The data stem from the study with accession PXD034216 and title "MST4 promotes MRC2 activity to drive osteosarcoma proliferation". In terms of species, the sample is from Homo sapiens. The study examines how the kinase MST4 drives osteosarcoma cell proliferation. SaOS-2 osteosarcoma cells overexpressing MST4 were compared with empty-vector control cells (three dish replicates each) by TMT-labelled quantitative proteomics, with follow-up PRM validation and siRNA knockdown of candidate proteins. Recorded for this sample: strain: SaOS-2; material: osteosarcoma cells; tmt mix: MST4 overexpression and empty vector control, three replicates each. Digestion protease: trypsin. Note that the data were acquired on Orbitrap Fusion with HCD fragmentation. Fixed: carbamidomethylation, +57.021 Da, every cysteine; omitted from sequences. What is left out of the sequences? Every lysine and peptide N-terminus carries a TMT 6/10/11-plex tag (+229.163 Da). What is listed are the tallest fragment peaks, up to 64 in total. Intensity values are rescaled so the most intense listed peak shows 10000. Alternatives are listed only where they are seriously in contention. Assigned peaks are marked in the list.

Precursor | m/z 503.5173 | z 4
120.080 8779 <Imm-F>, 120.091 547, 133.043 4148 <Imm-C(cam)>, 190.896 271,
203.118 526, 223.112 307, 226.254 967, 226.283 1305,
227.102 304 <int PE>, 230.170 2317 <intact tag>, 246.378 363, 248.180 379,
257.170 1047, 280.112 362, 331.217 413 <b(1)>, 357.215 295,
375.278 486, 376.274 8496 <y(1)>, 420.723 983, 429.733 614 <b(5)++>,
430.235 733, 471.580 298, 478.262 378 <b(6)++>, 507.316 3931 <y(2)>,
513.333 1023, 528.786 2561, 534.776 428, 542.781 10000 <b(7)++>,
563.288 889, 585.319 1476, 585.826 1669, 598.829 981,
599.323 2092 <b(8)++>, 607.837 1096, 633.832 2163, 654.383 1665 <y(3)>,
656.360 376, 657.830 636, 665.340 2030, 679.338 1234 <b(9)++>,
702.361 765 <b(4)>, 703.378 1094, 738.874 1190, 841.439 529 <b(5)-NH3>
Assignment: TQQDRPEICFMK
Assignment confidence: 0.99
Molecular formula: C81[13C]8H145N21[15N]2O25S2
Calculated mass: 2010.0432 Da
Error: -1.6 ppm
Cleavages seen: 9 of 11
Protein: Calcium-transporting ATPase type 2C member 1 (ATP2C1, P98194)
Species: Homo sapiens
Neutral mass: 2010.040 Da